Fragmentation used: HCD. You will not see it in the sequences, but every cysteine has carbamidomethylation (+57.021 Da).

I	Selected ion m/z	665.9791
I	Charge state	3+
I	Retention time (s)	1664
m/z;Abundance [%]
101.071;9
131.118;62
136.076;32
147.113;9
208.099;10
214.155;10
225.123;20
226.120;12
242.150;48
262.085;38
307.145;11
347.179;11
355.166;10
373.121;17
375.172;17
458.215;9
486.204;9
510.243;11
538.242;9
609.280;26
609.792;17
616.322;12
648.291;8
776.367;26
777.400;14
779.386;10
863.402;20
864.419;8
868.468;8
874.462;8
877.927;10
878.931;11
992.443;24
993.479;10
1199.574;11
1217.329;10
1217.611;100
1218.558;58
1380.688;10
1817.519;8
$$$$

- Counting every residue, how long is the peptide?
  Length: 17 residues.

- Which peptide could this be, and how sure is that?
  1. LQGGM(+15.99)LYPQESPSRECK (confidence 99%)

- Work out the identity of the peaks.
  b2	242.150
int GGM(+15.99)	262.085
immonium Y	136.076
y10++	609.280
y6	776.367
y8	992.443
y7	863.402
b2-NH3	225.123
int GGM(+15.99)L	375.172
b6	616.322
y2	307.145
a2	214.155
b7	779.386
immonium Q	101.071
b5-NH3	486.204
y1	147.113

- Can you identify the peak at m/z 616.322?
  The signal at m/z 616.322 is annotated b6: the first 6 residues (LQGGML), charge 1+.

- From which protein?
  Beta-glucuronidase (GUSB, P08236), residues 23 to 39.

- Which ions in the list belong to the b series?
  b2, b6 and b7.

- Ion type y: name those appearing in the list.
  y1, y2, y6, y7, y8 and y10.